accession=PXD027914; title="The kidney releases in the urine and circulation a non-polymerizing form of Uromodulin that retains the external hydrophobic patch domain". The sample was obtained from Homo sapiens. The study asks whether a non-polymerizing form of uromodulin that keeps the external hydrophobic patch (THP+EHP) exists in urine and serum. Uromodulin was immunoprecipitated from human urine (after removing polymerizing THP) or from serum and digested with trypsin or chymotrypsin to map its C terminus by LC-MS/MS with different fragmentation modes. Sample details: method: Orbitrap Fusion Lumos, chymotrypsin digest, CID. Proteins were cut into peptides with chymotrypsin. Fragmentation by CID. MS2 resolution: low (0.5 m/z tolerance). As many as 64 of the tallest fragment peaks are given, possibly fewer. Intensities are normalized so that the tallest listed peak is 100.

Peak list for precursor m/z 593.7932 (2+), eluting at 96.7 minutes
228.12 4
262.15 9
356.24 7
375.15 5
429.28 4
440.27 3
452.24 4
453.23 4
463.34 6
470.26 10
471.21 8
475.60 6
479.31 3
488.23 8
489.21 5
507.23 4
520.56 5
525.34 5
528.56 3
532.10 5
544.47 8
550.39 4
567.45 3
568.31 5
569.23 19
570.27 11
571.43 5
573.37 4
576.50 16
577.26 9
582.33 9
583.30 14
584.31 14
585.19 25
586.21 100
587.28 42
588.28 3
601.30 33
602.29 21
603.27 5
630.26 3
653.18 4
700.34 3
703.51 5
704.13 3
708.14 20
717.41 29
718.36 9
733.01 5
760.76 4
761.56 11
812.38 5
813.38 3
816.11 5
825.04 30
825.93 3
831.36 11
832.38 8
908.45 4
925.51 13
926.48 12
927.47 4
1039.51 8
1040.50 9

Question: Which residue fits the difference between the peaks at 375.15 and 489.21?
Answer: That is a gap of 114.06, so it matches asparagine (N) (residue mass 114.04).

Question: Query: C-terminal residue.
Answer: Glutamate (E)

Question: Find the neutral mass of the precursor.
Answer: Result 1185.572 Da; calc: (m/z − 1.00728) × 2.

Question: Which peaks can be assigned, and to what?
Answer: 262.15: y2 +NE; 375.15: y3 +L; 489.21: y4 +N; 586.21: y5 +P; 717.41: y6 +M; 831.36: y7 +N; 356.24: b3 +EIL; 470.26: b4 +N; 601.30: b5 +M; 812.38: b7 +PN; 925.51: b8 +L; 568.31: y5-H2O; 569.23: y5-NH3; 700.34: y6-NH3; 1040.50: y9-NH3; 452.24: b4-H2O; 583.30: b5-H2O; 584.31: b5-NH3; 908.45: b8-NH3; 587.28: y5 M+1; 718.36: y6 M+1

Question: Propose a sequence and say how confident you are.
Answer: EILNMPNLNE
Conf.: very strong
Other contenders: none